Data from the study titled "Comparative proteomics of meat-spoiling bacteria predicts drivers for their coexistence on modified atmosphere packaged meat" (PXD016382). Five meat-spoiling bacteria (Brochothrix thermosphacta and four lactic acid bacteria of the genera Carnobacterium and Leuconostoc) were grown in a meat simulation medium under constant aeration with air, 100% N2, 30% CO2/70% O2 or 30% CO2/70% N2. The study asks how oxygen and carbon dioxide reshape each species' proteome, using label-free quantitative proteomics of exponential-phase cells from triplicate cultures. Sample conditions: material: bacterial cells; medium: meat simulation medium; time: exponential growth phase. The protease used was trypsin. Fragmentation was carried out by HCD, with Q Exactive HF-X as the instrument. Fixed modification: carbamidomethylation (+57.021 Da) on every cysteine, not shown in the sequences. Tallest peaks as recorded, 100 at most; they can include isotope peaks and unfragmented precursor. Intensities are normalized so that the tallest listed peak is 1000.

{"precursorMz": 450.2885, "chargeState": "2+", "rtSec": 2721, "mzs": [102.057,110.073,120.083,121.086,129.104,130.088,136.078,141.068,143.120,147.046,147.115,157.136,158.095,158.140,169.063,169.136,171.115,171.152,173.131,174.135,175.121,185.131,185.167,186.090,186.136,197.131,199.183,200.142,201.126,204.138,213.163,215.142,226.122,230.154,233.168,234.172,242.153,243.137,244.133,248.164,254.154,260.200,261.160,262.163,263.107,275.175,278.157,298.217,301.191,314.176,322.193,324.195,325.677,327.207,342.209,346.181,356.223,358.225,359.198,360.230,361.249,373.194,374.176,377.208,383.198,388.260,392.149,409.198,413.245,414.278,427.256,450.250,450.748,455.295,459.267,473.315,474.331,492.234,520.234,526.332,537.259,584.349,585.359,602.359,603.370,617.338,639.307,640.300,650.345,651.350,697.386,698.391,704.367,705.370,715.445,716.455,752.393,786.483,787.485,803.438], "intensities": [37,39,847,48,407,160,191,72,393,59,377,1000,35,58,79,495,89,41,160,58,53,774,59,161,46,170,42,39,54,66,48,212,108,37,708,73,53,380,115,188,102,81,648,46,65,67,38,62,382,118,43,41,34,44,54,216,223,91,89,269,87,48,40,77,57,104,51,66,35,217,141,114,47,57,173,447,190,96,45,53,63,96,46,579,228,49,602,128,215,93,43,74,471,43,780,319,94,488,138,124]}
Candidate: LAIELVNK
How sure: 0.99
Modifications: none | Elemental formula: C41H74N10O12 | Calculated monoisotopic mass: 898.5488 Da | Precursor mass error: +15.2 ppm | Bonds covered: 7 of 7 | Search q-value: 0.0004 | Precursor neutral mass: 898.562 Da | Order taken from the database: none
Ions assigned: [(157.136, "a(2)"), (715.445, "y(6)"), (185.131, "b(2)"), (261.160, "y(2)"), (602.359, "y(5)"), (786.483, "y(7)"), (473.315, "y(4)"), (129.104, "y(1)-H2O"), (147.115, "y(1)"), (360.230, "y(3)"), (356.223, "int(IEL)"), (130.088, "y(1)-NH3"), (427.256, "b(4)"), (787.485, "y(7) 13C"), (314.176, "int(AIE)"), (244.133, "y(2)-NH3"), (584.349, "y(5)-H2O"), (358.225, "y(6)++"), (298.217, "b(3)"), (158.140, "a(2) 13C"), (455.295, "int(IELV)"), (342.209, "int(ELV)"), (186.136, "b(2) 13C"), (262.163, "y(2) 13C"), (327.207, "int(LVN)"), (324.195, "int(ELV-H2O)"), (102.057, "imm E")]